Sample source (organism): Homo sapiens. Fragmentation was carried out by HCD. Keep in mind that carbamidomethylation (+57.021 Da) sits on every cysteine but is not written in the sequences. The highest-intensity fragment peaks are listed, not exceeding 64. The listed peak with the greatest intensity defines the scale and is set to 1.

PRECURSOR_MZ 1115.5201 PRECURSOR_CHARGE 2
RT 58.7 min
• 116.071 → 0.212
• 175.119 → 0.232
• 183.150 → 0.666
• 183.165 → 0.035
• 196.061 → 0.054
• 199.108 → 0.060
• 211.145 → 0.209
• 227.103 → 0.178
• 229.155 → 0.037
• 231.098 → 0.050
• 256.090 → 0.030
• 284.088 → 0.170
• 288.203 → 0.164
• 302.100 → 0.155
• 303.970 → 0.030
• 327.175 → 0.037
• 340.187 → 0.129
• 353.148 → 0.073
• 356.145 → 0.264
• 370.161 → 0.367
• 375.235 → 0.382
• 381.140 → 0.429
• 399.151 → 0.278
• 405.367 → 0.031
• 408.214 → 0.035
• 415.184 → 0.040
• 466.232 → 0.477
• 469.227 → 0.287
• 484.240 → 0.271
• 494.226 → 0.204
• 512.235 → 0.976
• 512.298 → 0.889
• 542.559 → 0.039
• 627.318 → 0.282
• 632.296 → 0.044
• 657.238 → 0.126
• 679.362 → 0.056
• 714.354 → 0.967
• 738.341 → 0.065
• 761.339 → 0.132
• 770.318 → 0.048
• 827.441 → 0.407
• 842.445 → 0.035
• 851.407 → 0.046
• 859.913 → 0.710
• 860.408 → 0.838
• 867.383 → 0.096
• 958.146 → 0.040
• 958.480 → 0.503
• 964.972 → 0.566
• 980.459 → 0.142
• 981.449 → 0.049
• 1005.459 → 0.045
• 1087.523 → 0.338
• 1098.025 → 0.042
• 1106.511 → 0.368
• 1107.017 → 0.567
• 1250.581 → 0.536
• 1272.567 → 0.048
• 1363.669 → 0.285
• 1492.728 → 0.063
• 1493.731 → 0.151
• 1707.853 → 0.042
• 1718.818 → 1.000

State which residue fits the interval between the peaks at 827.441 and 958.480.
The gap equals 131.039 and corresponds to methionine (M), which has a residue mass of 131.040.

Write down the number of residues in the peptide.
Length: 19 residues.

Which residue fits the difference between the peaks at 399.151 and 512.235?
Observed 113.084, residue mass 113.084, matched to leucine or isoleucine (L/I).

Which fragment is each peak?
ion	m/z
y1	175.119
internal PI-CO	183.150
internal PE-CO	199.108
internal PI	211.145
internal PE	227.103
b3-H2O	284.088
y2	288.203
b3	302.100
internal IPE	340.187
internal PEE	356.145
y3	375.235
b4-H2O	381.140
b4	399.151
internal IPEE	469.227
a5	484.240
b5-H2O	494.226
b5	512.235
y4	512.298
y5	627.318
internal PEELY	632.296
y6	714.354
b7	738.341
internal PEELYE	761.339
y7	827.441
y14-NH3²⁺	851.407
y14²⁺	859.913
y14²⁺ iso1	860.408
b8	867.383
y8	958.480
y16²⁺	964.972
b9	980.459
y9	1087.523
precursor-H2O²⁺	1106.511
precursor-NH3²⁺	1107.017
y10	1250.581
b11	1272.567
y11	1363.669
y12	1492.728
y14	1718.818

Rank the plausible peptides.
{"EGDPIPEELYEMLSDHSIR": 0.99}

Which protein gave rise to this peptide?
Platelet-derived growth factor subunit B (PDGFB, P01127), residues 21 to 39.